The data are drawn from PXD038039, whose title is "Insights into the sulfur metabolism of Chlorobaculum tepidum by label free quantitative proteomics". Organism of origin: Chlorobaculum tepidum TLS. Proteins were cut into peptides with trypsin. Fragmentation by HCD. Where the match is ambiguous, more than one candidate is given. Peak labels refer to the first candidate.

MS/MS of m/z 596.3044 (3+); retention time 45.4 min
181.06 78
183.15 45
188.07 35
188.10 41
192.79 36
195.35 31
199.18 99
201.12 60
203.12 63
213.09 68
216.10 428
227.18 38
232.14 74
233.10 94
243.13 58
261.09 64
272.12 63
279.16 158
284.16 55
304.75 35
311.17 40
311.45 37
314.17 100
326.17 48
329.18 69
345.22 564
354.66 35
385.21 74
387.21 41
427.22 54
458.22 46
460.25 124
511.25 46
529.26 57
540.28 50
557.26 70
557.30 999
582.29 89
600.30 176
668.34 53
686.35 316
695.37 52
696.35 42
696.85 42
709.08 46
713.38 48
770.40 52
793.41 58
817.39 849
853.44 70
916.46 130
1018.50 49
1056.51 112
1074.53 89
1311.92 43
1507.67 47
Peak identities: 188.10 is a2, 201.12 is int. TV, 213.09 is int. PD, 216.10 is b2, 232.14 is y2, 233.10 is int. ME-CO, 243.13 is int. IE, 261.09 is int. ME, 272.12 is int. EAA, 279.16 is y5++, 311.17 is b3-H2O, 314.17 is int. IEA, 326.17 is int. PDL, 329.18 is b3, 345.22 is y3, 385.21 is int. IEAA, 458.22 is b4, 460.25 is y4, 511.25 is b5-H2O, 529.26 is b5, 540.28 is y5-NH3, 557.30 is y5, 582.29 is b6-H2O, 600.30 is b6, 668.34 is y6-H2O, 686.35 is y6, 695.37 is b7-H2O, 713.38 is b7, 770.40 is b8, 817.39 is y7, 853.44 is b9-H2O, 916.46 is y8, 1056.51 is y10-H2O, 1074.53 is y10
Candidate sequences:
1. SQIEAALGTVMEPDLGR - secure, 99%
Modified residues: none; Molecular formula: C75H127N21O27S; Explained intensity: 83%; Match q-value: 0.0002